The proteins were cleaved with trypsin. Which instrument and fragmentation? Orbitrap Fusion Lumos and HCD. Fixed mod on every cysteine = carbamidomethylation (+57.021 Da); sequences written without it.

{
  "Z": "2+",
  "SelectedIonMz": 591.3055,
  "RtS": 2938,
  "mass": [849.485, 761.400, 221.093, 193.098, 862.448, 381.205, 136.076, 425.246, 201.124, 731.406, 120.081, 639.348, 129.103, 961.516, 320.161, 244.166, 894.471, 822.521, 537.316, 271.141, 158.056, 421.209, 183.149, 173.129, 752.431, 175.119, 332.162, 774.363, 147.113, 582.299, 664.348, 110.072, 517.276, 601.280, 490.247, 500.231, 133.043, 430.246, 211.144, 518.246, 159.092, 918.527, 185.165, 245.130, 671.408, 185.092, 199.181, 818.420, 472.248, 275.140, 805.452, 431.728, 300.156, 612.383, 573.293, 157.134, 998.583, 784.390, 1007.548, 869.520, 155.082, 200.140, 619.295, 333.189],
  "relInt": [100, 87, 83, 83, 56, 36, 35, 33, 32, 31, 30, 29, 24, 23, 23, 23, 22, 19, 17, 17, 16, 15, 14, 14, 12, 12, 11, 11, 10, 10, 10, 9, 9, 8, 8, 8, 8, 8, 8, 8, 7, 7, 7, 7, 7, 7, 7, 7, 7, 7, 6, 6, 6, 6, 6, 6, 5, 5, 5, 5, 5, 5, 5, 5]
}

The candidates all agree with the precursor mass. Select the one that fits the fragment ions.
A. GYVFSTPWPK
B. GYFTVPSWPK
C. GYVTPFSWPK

C. b and y ions that find a matching peak: 8 for A, 6 for B and 13 for C.

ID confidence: 99%
Annotation: 120.081 immonium F; 129.103 y(1)-H2O; 136.076 immonium Y; 147.113 y(1); 159.092 immonium W; 173.129 int(VT-CO); 193.098 a(2); 201.124 int(VT); 221.093 b(2); 244.166 y(2); 245.130 int(PF); 320.161 b(3); 332.162 int(PFS); 381.205 y(6)++; 421.209 b(4); 430.246 y(3); 431.728 y(7)++; 517.276 y(4); 582.299 parent-H2O++; 664.348 y(5); 761.400 y(6); 862.448 y(7); 961.516 y(8)